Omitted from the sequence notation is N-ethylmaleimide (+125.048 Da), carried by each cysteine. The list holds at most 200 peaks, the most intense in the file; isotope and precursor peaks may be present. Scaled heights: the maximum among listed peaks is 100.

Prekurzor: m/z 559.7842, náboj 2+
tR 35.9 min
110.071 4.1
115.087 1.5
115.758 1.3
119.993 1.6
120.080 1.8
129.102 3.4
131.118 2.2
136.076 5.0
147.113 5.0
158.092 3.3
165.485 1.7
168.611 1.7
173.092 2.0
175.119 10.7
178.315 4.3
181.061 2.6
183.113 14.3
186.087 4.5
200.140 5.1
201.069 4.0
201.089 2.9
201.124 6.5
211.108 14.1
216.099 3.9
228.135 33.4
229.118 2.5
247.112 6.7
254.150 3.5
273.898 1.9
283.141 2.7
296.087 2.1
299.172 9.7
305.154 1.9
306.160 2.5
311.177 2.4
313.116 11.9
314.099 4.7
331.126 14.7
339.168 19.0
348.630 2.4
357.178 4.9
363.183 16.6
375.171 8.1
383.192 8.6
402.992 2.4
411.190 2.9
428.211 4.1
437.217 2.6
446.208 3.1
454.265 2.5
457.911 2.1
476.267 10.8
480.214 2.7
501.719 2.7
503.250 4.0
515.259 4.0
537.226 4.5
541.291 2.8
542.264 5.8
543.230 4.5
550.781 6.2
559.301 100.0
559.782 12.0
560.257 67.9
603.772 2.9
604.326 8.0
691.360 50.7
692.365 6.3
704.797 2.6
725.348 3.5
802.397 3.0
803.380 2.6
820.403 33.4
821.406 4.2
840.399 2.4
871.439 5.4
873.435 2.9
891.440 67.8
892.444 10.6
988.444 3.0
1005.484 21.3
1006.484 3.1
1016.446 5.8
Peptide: LNAESQIGMR - 0.99
Mods: none | Chemical formula: C45H79N15O16S | Error: -1.0 ppm | Explained intensity: 47% | Backbone bonds with an ion: 9 of 9 | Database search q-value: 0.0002 | Measured neutral mass: 1117.554 Da
Explained peaks: 175.12 [y1], 306.16 [y2], 363.18 [y3], 476.27 [y4], 604.33 [y5], 691.36 [y6], 820.40 [y7], 891.44 [y8], 1005.48 [y9], 503.25 [y9++], 228.14 [b2], 299.17 [b3], 428.21 [b4], 158.09 [y1-NH3], 802.40 [y7-H2O], 803.38 [y7-NH3], 873.44 [y8-H2O], 437.22 [y8-H2O++], 211.11 [b2-NH3], 411.19 [b4-NH3], 200.14 [a2], 550.78 [precursor-H2O++], 173.09 [internal-AE-CO], 186.09 [internal-NA], 201.09 [internal-AE], 216.10 [internal-SQ], 692.37 [y6 M+1], 821.41 [y7 M+1], 892.44 [y8 M+1], 1006.48 [y9 M+1]

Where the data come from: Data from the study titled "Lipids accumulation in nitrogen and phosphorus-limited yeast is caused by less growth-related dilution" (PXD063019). The study covers Yarrowia lipolytica and Rhodotorula toruloides. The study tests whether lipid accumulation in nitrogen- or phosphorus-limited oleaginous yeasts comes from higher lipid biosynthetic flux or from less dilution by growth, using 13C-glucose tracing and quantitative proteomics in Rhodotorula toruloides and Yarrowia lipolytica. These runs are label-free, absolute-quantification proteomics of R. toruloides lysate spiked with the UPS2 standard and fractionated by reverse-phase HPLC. Sample conditions: strain: IFO0880; material: cells; method: label-free data-dependent acquisition, Orbitrap Fusion Lumos. The protease used was trypsin. Precursor fragmentation: HCD.